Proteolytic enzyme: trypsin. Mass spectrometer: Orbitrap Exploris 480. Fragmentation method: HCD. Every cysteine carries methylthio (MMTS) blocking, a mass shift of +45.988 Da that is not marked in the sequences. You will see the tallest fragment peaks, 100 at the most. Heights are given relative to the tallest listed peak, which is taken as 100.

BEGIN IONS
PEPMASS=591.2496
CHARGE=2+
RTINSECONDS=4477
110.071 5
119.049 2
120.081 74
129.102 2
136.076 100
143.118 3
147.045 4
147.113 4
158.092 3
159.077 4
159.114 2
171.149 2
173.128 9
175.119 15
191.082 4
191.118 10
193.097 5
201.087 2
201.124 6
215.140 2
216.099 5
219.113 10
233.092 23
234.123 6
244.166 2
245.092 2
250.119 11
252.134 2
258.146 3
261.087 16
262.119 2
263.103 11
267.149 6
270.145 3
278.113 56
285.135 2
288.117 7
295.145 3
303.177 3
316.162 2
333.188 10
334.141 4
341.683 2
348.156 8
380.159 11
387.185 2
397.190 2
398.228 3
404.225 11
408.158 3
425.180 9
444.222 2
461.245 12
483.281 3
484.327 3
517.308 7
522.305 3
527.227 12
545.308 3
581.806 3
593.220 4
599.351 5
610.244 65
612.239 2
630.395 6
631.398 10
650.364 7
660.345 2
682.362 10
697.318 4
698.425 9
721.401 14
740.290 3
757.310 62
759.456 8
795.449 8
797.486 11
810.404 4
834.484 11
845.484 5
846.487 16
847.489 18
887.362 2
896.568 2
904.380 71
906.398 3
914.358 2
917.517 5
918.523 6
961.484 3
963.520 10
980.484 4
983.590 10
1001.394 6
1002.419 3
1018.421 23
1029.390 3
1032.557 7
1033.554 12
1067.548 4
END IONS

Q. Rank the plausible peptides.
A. YNFFCQGTR - very high

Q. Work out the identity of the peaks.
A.
immonium Y: 136.08
immonium F: 120.08
y7+: 904.38
y5+: 610.24
y6+: 757.31
b2+: 278.11
y8+: 1018.42
b2-NH3+: 261.09
y1+: 175.12
y4+: 461.25
a2+: 250.12
y3+: 333.19
b3+: 425.18
internal FF-CO: 267.15
y8-NH3+: 1001.39
internal NF-CO: 234.12
y5-NH3+: 593.22
internal GT: 159.08
b3-NH3+: 408.16
y6-NH3+: 740.29
y1-NH3+: 158.09
internal FF: 295.15
internal NF: 262.12
y4-NH3+: 444.22
a3+: 397.19
y3-NH3+: 316.16
Likely interfering peptide: FAELAQIYAR, 2+, precursor 591.33. Ions: b2+ 219.11, b3+ 348.16, y4+ 522.31, y5+ 650.36, y6+ 721.40, y7+ 834.48, y8+ 963.52